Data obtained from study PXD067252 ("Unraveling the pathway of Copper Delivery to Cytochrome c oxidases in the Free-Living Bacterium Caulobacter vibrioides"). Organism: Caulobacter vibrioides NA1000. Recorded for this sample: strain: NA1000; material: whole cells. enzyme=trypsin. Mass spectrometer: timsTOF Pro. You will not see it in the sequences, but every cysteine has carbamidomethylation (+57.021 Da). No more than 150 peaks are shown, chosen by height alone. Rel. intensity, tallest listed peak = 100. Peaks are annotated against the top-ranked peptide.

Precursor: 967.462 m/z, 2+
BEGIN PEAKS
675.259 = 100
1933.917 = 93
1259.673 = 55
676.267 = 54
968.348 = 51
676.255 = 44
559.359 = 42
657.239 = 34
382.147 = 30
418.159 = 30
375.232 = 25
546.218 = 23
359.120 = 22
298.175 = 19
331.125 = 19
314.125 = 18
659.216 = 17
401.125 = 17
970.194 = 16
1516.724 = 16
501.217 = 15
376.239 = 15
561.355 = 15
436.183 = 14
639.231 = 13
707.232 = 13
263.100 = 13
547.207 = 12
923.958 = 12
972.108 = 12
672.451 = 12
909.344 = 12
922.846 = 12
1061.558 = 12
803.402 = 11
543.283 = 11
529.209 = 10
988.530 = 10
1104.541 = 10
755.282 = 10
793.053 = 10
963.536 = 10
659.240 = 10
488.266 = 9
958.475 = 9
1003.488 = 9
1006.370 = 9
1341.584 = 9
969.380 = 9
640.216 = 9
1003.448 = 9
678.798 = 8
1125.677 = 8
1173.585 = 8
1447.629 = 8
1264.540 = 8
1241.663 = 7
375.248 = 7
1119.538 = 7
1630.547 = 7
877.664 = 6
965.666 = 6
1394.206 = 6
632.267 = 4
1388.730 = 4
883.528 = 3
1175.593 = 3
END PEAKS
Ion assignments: y3 +SIR 375.23, y5 +LA 559.36, y6 +I 672.45, y9 +MEE 1061.56, y11 +PT 1259.67, y12 +E 1388.73, y16++ 923.96, b3 +SDQ 331.13, b4 +S 418.16, b5 +Q 546.22, b6 +E 675.26, y11-H2O 1241.66, b4-NH3 401.13, b6-H2O 657.24, b7-NH3 755.28, precursor-H2O++ 958.48, precursor 1933.92, b6 isotope 676.27
Proposed sequence: SDQSQEPTMEEILASIR
How sure: 0.99
Mods: none; Calculated monoisotopic mass: 1932.9099 Da; Matched intensity: 48%; Bonds covered: 9 of 16